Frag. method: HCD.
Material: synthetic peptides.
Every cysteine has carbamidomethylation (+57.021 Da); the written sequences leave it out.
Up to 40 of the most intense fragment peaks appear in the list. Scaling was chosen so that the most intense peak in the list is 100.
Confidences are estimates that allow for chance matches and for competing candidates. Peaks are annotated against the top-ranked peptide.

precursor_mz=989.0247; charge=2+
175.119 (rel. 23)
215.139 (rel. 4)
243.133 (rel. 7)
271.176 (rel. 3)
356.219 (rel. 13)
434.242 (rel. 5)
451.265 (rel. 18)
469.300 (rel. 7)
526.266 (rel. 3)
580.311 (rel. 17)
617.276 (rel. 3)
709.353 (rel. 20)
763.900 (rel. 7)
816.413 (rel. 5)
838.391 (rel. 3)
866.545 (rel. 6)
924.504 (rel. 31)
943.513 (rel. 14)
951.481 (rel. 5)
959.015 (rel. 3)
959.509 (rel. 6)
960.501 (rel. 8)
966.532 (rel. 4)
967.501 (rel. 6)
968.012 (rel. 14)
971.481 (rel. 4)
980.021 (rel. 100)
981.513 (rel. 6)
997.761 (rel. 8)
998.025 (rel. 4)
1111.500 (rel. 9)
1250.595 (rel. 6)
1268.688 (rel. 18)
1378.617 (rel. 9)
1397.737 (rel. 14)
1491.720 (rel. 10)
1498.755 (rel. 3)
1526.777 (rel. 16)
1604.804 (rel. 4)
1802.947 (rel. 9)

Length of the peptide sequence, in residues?
Residue count: 15.

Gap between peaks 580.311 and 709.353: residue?
They sit 129.042 apart, and that matches glutamate (E) (residue mass 129.043).

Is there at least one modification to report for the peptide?
Nope.

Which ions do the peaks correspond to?
175.12 [y1+] | 451.27 [y3+] | 580.31 [y4+] | 709.35 [y5+] | 838.39 [y6+] | 951.48 [y7+] | 1111.50 [y8+] | 924.50 [y14++] | 243.13 [b2+] | 356.22 [b3+] | 469.30 [b4+] | 866.55 [b7+] | 1268.69 [b10+] | 1397.74 [b11+] | 1526.78 [b12+] | 763.90 [b12++] | 1802.95 [b14+] | 271.18 [y2-NH3+] | 434.24 [y3-NH3+] | 1250.60 [y9-NH3+] | 1378.62 [y10-NH3+] | 1491.72 [y11-NH3+] | 1604.80 [y12-NH3+] | 215.14 [a2+] | 980.02 [parent-H2O++]

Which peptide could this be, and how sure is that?
- EILILQRCLEEEYLR: very high

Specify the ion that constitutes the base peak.
At m/z 980.021 the ion is parent-H2O++, which denotes the whole peptide after loss of water.

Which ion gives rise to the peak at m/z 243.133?
m/z 243.133 is due to b2+, that is, the first 2 residues (EI), charge 1+.

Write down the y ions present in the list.
y1, y3, y4, y5, y6, y7, y8 and y14.

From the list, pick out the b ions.
b2, b3, b4, b7, b10, b11, b12 and b14.